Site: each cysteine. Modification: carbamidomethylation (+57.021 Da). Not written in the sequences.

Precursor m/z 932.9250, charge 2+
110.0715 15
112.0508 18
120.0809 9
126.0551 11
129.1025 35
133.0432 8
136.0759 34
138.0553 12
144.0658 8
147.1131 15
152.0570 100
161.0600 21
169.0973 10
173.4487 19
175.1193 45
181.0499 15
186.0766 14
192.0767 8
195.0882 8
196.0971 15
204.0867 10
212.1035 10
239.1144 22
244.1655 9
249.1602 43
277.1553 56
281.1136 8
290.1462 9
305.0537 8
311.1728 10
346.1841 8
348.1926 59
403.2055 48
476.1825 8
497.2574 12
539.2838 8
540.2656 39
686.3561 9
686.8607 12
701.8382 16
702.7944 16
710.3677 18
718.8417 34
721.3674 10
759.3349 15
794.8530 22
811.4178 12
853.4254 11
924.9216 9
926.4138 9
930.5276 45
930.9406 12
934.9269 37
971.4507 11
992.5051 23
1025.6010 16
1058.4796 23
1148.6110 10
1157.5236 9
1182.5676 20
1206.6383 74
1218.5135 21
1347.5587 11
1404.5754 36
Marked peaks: 175.12: y1 +R; 346.18: y3 +GN; 403.21: y4 +G; 540.27: y5 +H; 710.37: y7 +GL; 811.42: y8 +T; 971.45: y9 +C; 1058.48: y10 +S; 1218.51: y11 +C; 1347.56: y12 +E; 1404.58: y13 +G; 702.79: y13²⁺; 759.33: y14²⁺ +L; 794.85: y15²⁺ +A; 277.16: b2 +LY; 348.19: b3 +A; 249.16: a2; 195.09: int(HG); 110.07: Imm-H; 133.04: Imm-C(cam); 136.08: Imm-Y
Ranking: {"LYALGECSCTGLHGGNR": "confident"}
Chemical formula: C76H121N25O26S2; Calculated monoisotopic mass: 1863.8356 Da; Precursor error: -0.1 ppm; Matched intensity: 41%; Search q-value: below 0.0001; Neutral mass: 1863.835 Da; Residues the ladder does not order: L1-Y2, G11-L12, G15-N16

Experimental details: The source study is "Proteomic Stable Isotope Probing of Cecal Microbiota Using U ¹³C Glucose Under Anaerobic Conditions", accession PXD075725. Recorded for this sample: organism: mouse cecal microbiota; treatment: 100% U-13C glucose labelling; medium: deoxygenated M9 medium with 0.3 g/L sodium thioglycolate; setting: anaerobic incubation. The enzyme used for digestion was trypsin. Instrument: Orbitrap Fusion Lumos; fragmentation: HCD.